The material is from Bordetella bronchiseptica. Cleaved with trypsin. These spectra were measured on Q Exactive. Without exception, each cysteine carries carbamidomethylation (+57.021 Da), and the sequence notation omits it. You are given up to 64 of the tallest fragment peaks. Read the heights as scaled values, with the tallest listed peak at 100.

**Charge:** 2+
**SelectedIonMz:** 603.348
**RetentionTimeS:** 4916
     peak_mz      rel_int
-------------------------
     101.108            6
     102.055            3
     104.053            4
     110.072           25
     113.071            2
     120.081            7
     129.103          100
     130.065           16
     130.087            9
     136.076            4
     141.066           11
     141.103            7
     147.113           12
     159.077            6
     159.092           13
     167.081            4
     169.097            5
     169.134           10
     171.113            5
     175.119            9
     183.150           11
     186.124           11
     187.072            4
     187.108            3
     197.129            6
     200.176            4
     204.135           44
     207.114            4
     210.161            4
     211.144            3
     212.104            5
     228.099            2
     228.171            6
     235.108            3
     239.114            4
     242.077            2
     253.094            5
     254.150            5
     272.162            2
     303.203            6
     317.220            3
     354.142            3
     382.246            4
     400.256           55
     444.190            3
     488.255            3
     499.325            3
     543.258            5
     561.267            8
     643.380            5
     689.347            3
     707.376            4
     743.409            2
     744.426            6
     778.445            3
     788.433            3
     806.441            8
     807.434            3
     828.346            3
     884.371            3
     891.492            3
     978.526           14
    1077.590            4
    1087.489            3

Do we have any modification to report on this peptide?
No, there is none to report.

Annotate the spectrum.
147.113 -> y_1 +K, 204.135 -> y_2 +G, 303.203 -> y_3 +V, 400.256 -> y_4 +P, 499.325 -> y_5 +V, 643.380 -> y_7 +GS, 744.426 -> y_8 +T, 891.492 -> y_9 +F, 978.526 -> y_10 +S, 1077.590 -> y_11 +V, 228.171 -> b_2 +KV, 707.376 -> b_7, 806.441 -> b_8 +V, 129.103 -> y_1-H2O, 130.087 -> y_1-NH3, 186.124 -> y_2-H2O, 187.108 -> y_2-NH3, 382.246 -> y_4-H2O, 210.161 -> b_2-H2O, 211.144 -> b_2-NH3, 788.433 -> b_8-H2O, 101.108 -> a_1, 200.176 -> a_2, 778.445 -> a_8, 254.150 -> internal-PVG, 120.081 -> Imm-F

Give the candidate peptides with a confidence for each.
{"KVSFTGSVPVGK": "99%"}

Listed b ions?
b2, b7 and b8.

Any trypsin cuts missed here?
Count: 1. Location: after K1.

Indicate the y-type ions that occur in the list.
y1, y2, y3, y4, y5, y7, y8, y9, y10 and y11.

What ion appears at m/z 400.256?
The signal at m/z 400.256 corresponds to y_4, namely the last 4 residues (PVGK), charge 1+.